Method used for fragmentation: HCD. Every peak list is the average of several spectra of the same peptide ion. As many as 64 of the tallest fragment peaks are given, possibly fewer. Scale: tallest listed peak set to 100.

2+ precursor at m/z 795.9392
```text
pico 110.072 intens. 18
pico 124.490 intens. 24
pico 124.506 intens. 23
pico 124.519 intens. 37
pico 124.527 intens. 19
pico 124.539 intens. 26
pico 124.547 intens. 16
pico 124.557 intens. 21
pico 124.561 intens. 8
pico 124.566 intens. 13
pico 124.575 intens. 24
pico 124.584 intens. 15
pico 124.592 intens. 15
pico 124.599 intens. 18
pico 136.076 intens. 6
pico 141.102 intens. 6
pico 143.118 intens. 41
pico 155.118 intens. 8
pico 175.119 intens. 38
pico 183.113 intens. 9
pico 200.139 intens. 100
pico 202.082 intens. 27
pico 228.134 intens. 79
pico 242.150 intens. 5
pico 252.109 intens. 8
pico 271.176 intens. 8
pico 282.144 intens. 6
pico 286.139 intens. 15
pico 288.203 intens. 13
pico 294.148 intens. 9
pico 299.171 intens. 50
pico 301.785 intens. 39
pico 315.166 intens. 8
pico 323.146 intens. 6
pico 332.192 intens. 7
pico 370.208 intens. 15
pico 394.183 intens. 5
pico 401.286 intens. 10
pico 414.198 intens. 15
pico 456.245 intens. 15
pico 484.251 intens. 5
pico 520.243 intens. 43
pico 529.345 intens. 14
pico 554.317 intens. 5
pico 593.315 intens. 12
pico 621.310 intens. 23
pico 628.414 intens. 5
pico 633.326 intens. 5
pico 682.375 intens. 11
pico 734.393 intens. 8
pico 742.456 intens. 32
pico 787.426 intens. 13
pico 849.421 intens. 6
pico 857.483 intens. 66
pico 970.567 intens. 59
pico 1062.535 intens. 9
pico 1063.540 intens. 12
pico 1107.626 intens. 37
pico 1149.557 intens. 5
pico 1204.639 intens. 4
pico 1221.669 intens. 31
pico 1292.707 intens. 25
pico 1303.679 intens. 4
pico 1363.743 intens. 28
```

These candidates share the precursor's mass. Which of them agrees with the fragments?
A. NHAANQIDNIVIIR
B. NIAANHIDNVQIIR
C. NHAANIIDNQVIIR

B, that is, NIAANHIDNVQIIR. b and y ions matched in the spectrum: 7 for A, 23 for B and 14 for C.

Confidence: very strong, 99%
Peaks accounted for: 200.139 is a_2 | 228.134 is b_2 | 857.483 is y_7 | 970.567 is y_8 | 299.171 is b_3 | 175.119 is y_1 | 1107.626 is y_9 | 742.456 is y_6 | 1221.669 is y_10 | 1363.743 is y_12 | 1292.707 is y_11 | 621.310 is b_6 | 110.072 is imm(H) | 370.208 is b_4 | 529.345 is y_4 | 288.203 is y_2 | 787.426 is precursor-NH3(2+) | 593.315 is a_6 | 682.375 is y_12(2+) | 401.286 is y_3 | 1062.535 is b_10 | 734.393 is b_7 | 252.109 is internal NH | 271.176 is a_3 | 282.144 is b_3-NH3 | 323.146 is internal ANH | 849.421 is b_8 | 394.183 is internal AANH | 242.150 is internal QI | 628.414 is y_5 | 484.251 is b_5 | 554.317 is y_9(2+) | 1204.639 is y_10-NH3 | 1303.679 is b_12